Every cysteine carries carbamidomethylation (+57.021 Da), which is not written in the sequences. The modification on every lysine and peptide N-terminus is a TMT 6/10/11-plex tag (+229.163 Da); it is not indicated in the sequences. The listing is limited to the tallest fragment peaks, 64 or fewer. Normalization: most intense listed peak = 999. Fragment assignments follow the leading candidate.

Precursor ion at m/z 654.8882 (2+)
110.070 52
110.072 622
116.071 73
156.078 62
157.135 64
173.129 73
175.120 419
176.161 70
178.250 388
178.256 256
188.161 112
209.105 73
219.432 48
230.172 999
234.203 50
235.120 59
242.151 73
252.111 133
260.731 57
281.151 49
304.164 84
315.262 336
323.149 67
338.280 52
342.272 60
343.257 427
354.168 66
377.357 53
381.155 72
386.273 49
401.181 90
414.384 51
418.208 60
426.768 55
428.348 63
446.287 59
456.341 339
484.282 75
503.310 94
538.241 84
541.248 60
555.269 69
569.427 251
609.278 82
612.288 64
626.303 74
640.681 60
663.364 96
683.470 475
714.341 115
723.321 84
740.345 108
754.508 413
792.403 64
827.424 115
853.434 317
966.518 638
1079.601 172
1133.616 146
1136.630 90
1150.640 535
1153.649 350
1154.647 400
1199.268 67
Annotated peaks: 175.120 [y1 +R] | 304.164 [y2 +E] | 418.208 [y3 +N] | 555.269 [y4 +H] | 626.303 [y5 +A] | 740.345 [y6 +N] | 853.434 [y7 +I] | 966.518 [y8 +L] | 343.257 [b1 +I] | 456.341 [b2 +L] | 569.427 [b3 +I] | 683.470 [b4 +N] | 754.508 [b5 +A] | 446.287 [b6++ +H] | 503.310 [b7++ +N] | 401.181 [y3-NH3] | 538.241 [y4-NH3] | 609.278 [y5-NH3] | 723.321 [y6-NH3] | 315.262 [a1] | 428.348 [a2] | 209.105 [internal AH] | 252.111 [internal HN] | 323.149 [internal NAH] | 381.155 [internal HNE] | 110.072 [imm(H)] | 230.172 [whole tag]
Candidate: ILINAHNER
How sure: 99%
Modified residues: only the fixed ones
Elemental formula: C54[13C]4H98N17[15N]O16
Monoisotopic mass: 1307.7513 Da
Mass error: +8.1 ppm
Bond coverage: 8 of 8
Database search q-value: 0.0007
Source protein: HAD superfamily hydrolase-like protein (Dhaf_4177, B8FTU3)
Residues: 523-531
Organism: Desulfitobacterium hafniense
Observed mass: 1307.762 Da
Residues whose order the peaks leave open: none

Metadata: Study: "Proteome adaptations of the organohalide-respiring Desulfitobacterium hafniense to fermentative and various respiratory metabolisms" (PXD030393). This one is from Desulfitobacterium hafniense DCB-2. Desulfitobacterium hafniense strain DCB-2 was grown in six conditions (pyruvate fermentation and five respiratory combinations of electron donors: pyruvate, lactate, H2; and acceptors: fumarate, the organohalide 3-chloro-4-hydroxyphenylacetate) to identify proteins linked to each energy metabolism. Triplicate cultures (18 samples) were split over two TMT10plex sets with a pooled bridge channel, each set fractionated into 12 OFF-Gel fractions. Sample details: strain: DCB-2; material: cells; extract: OFF-Gel peptide fraction; fraction: 10. Proteins were cut into peptides with trypsin. These are HCD spectra acquired on Orbitrap Fusion Lumos.